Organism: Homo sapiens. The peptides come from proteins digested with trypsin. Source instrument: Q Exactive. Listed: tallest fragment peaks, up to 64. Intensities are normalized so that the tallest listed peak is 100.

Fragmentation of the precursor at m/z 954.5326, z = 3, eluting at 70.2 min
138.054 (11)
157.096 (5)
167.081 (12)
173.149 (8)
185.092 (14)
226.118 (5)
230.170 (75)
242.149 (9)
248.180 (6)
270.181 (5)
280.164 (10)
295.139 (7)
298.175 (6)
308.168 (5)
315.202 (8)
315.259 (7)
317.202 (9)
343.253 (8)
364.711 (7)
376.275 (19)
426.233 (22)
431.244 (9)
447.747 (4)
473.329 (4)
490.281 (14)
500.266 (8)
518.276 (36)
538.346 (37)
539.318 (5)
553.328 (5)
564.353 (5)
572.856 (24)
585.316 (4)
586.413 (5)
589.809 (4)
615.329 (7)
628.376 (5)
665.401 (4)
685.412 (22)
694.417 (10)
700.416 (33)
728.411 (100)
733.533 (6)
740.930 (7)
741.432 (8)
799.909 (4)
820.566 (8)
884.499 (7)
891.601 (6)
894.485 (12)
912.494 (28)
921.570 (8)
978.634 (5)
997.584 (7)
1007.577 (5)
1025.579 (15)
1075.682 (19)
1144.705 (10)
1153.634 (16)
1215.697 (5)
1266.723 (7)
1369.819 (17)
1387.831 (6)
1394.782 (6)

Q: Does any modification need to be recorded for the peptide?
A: Yes. On the peptide: a TMT 6/10/11-plex tag on the N-terminus, phosphorylation on S14, a TMT 6/10/11-plex tag on K19 and a TMT 6/10/11-plex tag on K20.

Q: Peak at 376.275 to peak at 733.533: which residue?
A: The gap amounts to 357.258; the matching residue is lysine (K) with a TMT 6/10/11-plex tag at residue mass 357.258.

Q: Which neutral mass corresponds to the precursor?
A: 2860.576 Da, the result of (m/z minus 1.00728) times 3.

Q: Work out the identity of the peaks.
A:
728.41 b5
230.17 intact tag
538.35 y6^2
518.28 b3
700.42 a5
912.49 b7
572.86 y7-98^2
426.23 internal-PSIQ
685.41 y9-98^2
1075.68 y6
376.28 y1
1369.82 y9-98
1153.63 b9
1025.58 b8
185.09 internal-SP
490.28 a3
167.08 internal-SP-18
894.49 b7-18
1144.71 y7-98
280.16 internal-SPL-18
242.15 internal-IQ
317.20 b1
431.24 b2
820.57 y3
500.27 b3-18
884.50 a7
997.58 a8
1266.72 b10
615.33 b4
733.53 y2
891.60 y4
298.18 internal-SPL
1394.78 b11
157.10 internal-SP-28
539.32 internal-PSIQL
226.12 internal-QP
978.63 y5
1007.58 b8-18

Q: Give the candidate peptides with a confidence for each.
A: (+229.16)-SNSPLPSIQLQPQS(+79.97)PSASK(+229.16)K(+229.16) (0.99)